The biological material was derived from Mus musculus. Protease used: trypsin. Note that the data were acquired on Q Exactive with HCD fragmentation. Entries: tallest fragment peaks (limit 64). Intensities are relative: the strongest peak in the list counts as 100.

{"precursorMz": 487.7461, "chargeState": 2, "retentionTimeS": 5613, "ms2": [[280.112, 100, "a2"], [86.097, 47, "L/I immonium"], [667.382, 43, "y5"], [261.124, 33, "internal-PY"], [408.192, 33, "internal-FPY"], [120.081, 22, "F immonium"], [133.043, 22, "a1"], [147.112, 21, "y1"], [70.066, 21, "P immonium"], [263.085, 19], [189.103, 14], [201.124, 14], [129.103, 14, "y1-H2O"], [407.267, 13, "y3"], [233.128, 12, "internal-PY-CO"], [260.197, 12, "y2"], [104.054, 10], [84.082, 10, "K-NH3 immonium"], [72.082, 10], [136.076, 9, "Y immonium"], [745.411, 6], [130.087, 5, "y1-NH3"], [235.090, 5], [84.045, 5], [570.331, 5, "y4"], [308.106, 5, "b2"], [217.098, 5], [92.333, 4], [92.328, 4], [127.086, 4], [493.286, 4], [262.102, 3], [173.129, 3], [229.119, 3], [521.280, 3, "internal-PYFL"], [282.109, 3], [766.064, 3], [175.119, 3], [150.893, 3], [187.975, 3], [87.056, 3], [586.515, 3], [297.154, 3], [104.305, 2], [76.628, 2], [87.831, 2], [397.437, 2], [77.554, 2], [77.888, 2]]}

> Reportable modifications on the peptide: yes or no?
Modified: yes (carbamidomethylation on C1).

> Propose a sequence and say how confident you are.
C(+57.02)FPYFLK - 99%

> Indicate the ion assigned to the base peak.
For m/z 280.112, the assignment is a2: the first 2 residues (CF), charge 1+, minus CO.

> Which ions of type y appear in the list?
y1, y2, y3, y4 and y5.

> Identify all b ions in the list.
b2.